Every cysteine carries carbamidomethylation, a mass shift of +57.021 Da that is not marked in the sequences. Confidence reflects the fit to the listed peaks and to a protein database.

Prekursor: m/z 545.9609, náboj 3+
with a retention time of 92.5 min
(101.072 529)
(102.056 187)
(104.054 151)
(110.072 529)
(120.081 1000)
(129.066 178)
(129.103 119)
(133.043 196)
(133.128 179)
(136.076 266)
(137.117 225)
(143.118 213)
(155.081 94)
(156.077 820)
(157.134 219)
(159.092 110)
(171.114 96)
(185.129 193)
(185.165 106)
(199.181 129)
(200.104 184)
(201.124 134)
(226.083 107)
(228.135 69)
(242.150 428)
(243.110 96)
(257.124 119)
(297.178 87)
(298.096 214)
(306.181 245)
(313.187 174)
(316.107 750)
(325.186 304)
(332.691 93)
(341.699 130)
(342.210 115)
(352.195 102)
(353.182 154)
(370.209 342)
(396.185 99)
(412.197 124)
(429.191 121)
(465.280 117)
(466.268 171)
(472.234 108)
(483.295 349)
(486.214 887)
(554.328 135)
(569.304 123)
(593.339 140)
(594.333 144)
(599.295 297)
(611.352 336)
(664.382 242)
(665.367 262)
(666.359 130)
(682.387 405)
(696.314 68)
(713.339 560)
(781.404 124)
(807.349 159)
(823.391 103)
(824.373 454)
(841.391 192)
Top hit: QAGIIQALQNLGLCH 99%
Modified residues: only the fixed ones
Calculated monoisotopic mass: 1634.8563 Da
Mass error: +2.8 ppm
Intensity explained: 67%
Protein match: Serine-protein kinase ATM (ATM, Q13315)
Organism: Homo sapiens
Observed mass: 1634.861 Da
Residues whose order the peaks leave open: Q1-A2
Fragment assignments: 101.07 is a1+; 110.07 is imm H; 129.07 is internal-AG; 133.04 is imm C(cam); 143.12 is internal-GI-CO; 156.08 is y1+; 157.13 is internal-AL-CO; 171.11 is internal-GI; 185.13 is internal-AL; 200.10 is b2+; 228.14 is internal-NL; 242.15 is internal-IQ; 243.11 is internal-QN; 257.12 is b3+; 298.10 is y2-H2O+; 313.19 is internal-IQA; 316.11 is y2+; 352.20 is b4-H2O+; 353.18 is b4-NH3+; 370.21 is b4+; 429.19 is y3+; 465.28 is b5-H2O+; 466.27 is b5-NH3+; 483.30 is b5+; 486.21 is y4+; 593.34 is b6-H2O+; 599.30 is y5+; 611.35 is b6+; 664.38 is b7-H2O+; 665.37 is b7-NH3+; 682.39 is b7+; 696.31 is y6-NH3+; 713.34 is y6+; 824.37 is y7-NH3+; 841.39 is y7+

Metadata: Sample: Homo sapiens. Experimental condition: extract: whole proteome; method: triplex SILAC (light/medium/heavy), basic reversed-phase fractionation, Q Exactive; silac mix: light DMSO, medium lenalidomide 1 uM, heavy lenalidomide 10 uM; fraction: 08. Note that fragmentation was by HCD.